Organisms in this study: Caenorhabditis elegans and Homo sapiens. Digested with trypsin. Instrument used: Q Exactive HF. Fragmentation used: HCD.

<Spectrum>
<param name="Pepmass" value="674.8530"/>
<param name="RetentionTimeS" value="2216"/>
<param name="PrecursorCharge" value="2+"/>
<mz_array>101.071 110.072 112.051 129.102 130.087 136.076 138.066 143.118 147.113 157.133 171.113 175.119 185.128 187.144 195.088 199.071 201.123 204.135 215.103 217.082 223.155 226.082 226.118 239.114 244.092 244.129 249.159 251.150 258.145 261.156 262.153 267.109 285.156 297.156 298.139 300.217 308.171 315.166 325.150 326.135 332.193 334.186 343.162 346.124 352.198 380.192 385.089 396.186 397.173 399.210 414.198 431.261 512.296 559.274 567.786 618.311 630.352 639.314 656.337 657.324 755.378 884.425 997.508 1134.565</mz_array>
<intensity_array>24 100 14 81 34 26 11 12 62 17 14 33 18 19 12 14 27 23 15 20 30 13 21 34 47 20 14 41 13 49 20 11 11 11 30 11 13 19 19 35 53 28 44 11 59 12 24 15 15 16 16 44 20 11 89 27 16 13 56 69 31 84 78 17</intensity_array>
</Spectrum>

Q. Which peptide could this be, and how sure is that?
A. ITHLENELHSR (confidence 0.99)

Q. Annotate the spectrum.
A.
imm. H	110.072
y(1)	175.119
a(2)	187.144
y(2)	262.153
b(3)-18	334.186
b(3)	352.198
internal HLE	380.192
y(3)	399.210
y(4)	512.296
y(9)-17^2	559.274
y(9)^2	567.786
y(10)^2	618.311
y(6)	755.378
y(7)	884.425
y(8)	997.508
y(9)	1134.565

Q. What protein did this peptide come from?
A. Rootletin-like coiled-coil domain-containing protein (lfi-1, A0A5E4LWV7, Caenorhabditis elegans), residues 924 to 934.

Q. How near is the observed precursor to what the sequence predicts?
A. That is an error of +1.4 ppm, since the calculated m/z is 674.8520.

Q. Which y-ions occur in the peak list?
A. y1, y2, y3, y4, y6, y7, y8, y9 and y10.